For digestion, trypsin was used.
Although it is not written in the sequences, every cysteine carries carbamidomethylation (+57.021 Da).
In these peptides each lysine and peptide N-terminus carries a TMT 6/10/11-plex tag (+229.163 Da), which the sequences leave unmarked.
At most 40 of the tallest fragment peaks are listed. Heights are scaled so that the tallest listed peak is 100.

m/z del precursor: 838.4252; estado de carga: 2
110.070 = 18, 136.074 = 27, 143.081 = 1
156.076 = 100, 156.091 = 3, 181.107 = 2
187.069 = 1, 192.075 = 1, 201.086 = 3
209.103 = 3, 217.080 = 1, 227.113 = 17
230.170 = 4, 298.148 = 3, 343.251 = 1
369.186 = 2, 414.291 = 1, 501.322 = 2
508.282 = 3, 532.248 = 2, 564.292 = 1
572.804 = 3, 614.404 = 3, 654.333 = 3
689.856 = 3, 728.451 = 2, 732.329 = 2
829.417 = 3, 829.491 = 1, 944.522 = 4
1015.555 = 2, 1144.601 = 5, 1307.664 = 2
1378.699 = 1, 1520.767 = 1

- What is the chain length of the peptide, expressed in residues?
  It has 14 residues.

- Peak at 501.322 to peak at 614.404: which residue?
  Taking the difference yields 113.082, in agreement with leucine or isoleucine (L/I), residue mass 113.084.

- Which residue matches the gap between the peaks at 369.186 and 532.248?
  The spacing of 163.062 matches tyrosine (Y), whose residue mass is 163.063.

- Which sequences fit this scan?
  1. LASINTDAEYAAAH | 0.99

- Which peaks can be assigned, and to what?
  110.070 [imm. H], 136.074 [imm. Y], 143.081 [int AA], 156.076 [y1], 187.069 [int DA], 201.086 [int AE], 209.103 [y2-H2O], 217.080 [int TD], 227.113 [y2], 230.170 [tag ion], 298.148 [y3], 343.251 [b1], 369.186 [y4], 414.291 [b2], 501.322 [b3], 532.248 [y5], 614.404 [b4], 728.451 [b5], 732.329 [y7], 829.417 [precursor-H2O++], 829.491 [b6], 944.522 [b7], 1015.555 [b8], 1144.601 [b9], 1307.664 [b10], 1378.699 [b11], 1520.767 [b13]